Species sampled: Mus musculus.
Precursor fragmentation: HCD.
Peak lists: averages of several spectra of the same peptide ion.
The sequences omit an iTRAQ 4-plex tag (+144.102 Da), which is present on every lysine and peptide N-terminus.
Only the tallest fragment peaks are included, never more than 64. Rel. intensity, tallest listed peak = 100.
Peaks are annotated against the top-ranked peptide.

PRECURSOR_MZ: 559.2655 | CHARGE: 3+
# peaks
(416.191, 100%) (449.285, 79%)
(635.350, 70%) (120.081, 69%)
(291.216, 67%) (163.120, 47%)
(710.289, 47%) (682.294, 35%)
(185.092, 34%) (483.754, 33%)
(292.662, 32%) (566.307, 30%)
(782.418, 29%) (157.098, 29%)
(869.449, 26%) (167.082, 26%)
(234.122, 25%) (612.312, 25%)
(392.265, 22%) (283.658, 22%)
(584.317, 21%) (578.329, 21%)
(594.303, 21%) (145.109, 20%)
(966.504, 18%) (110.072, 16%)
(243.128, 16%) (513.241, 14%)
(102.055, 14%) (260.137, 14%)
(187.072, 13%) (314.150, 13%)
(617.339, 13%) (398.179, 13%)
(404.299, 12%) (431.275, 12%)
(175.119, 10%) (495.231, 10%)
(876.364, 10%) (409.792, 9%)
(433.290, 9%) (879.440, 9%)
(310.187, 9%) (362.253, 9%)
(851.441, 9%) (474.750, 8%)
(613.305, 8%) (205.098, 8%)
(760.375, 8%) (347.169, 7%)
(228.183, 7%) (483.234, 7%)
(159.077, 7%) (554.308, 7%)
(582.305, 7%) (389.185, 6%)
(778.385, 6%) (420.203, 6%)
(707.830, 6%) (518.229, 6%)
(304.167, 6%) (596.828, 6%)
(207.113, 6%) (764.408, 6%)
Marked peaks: 291.216 is y1 | 392.265 is y2 | 449.285 is y3 | 578.329 is y4 | 635.350 is y5 | 782.418 is y6 | 869.449 is y7 | 966.504 is y8 | 483.754 is y8++ | 260.137 is b1 | 347.169 is b2 | 710.289 is b5 | 431.275 is y3-H2O | 617.339 is y5-H2O | 764.408 is y6-H2O | 851.441 is y7-H2O | 474.750 is y8-H2O++ | 416.191 is b3-H3PO4 | 513.241 is b4-H3PO4 | 612.312 is b5-H3PO4 | 876.364 is b7-H2O | 682.294 is a5 | 157.098 is internal PS-CO | 159.077 is internal GT | 167.082 is internal PS-H2O | 185.092 is internal PS | 187.072 is internal GE | 205.098 is internal FG | 389.185 is internal PSFG | 518.229 is internal PSFGE | 102.055 is E immonium | 120.081 is F immonium | 145.109 is intact tag | 613.305 is b5-H3PO4 M+1
Candidate: DSS(ph)PVPSFGEGTK - 98%
Modifications: phosphorylation on S3
Formula: C64[13C]6H111N16[15N]2O27P
Calculated monoisotopic mass: 1674.7746 Da
Bond coverage: 10 of 12
Residues the ladder does not order: S3-V5